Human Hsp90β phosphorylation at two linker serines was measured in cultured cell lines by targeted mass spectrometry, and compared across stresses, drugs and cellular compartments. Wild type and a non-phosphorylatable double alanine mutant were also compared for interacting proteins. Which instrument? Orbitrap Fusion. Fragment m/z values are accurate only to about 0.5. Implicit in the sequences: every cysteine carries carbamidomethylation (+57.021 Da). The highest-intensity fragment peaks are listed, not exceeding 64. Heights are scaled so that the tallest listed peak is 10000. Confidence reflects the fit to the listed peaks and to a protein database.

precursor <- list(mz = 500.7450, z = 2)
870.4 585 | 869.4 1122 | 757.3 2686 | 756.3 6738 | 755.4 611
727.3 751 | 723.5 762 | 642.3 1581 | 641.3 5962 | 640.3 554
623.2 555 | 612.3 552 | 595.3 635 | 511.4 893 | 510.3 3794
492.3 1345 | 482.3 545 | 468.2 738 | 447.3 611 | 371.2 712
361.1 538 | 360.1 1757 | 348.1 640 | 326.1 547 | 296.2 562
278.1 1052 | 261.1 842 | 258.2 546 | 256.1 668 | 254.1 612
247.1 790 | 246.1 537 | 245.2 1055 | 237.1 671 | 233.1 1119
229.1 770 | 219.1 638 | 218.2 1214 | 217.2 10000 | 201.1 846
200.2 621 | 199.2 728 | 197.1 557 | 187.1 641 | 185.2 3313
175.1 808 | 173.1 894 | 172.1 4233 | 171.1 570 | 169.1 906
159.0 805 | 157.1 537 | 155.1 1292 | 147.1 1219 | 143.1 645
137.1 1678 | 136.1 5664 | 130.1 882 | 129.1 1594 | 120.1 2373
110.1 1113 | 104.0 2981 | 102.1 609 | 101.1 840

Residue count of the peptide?
Length: 8 residues.

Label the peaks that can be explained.
y_1 at 185.2, a_2 at 217.2, b_2 at 245.2, y_2-H2O at 296.2, b_3 at 360.1, b_3 iso1 at 361.1, y_4 at 510.3, y_4 iso1 at 511.4, y_5-H2O at 623.2, y_5 at 641.3, y_5 iso1 at 642.3, y_6 at 756.3, y_6 iso1 at 757.3, y_7 at 869.4, y_7 iso1 at 870.4

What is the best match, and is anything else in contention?
MIDMPVER(+10.01) (0.99)

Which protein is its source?
RNA-binding protein with serine-rich domain 1 (RNPS1, Q15287), residues 189 to 196.

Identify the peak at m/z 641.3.
m/z 641.3 corresponds to y_5, i.e. the last 5 residues (MPVER), charge 1+.